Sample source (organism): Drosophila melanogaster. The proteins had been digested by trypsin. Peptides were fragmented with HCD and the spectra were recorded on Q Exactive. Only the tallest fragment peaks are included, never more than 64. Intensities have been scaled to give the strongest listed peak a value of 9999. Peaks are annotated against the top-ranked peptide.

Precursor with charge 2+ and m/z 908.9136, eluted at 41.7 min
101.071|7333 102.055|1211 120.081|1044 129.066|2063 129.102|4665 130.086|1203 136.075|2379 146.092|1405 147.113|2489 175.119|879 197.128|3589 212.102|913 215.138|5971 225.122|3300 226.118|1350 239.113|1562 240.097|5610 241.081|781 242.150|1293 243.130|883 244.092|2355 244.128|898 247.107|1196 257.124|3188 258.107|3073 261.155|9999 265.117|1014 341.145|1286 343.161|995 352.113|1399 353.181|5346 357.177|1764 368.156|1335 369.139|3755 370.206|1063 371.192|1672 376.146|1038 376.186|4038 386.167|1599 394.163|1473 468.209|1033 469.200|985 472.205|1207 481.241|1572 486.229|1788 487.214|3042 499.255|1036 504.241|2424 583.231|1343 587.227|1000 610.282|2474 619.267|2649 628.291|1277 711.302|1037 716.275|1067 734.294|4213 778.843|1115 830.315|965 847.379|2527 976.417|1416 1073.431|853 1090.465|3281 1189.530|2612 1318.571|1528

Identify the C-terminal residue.
K, lysine.

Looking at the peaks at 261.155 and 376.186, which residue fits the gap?
The two peaks differ by 115.031; this matches asparagine (N) with deamidation, residue mass 115.027.

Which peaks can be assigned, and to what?
* 147.113 = y1
* 261.155 = y2
* 376.186 = y3
* 504.241 = y4
* 619.267 = y5
* 734.294 = y6
* 847.379 = y7
* 976.417 = y8
* 1090.465 = y9
* 1189.530 = y10
* 1318.571 = y11
* 243.130 = b2
* 371.192 = b3
* 499.255 = b4
* 628.291 = b5
* 129.102 = y1-H2O
* 130.086 = y1-NH3
* 244.128 = y2-NH3
* 486.229 = y4-H2O
* 487.214 = y4-NH3
* 716.275 = y6-H2O
* 1073.431 = y9-NH3
* 778.843 = y13-H2O²⁺
* 225.122 = b2-H2O
* 353.181 = b3-H2O
* 481.241 = b4-H2O
* 610.282 = b5-H2O
* 102.055 = a1
* 215.138 = a2
* 240.097 = int. QE-H2O
* 242.150 = int. IQ
* 244.092 = int. NE
* 257.124 = int. QQ
* 258.107 = int. QE
* 343.161 = int. EVN
* 357.177 = int. QEV
* 368.156 = int. QQE-H2O
* 370.206 = int. IQQ
* 386.167 = int. QQE
* 472.205 = int. EVNE
* 101.071 = imm Q

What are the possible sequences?
* EIQQEVNEIDDQN(deam)NK | secure, 98%

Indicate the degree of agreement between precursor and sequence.
m/z (calc) = 908.9134; error = +0.2 ppm.

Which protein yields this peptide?
Glucosidase 2 subunit beta (GCS2beta, Q9VJD1), residues 407 to 421.

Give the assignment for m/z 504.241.
m/z 504.241 is due to y4, that is, the last 4 residues (QNNK), charge 1+.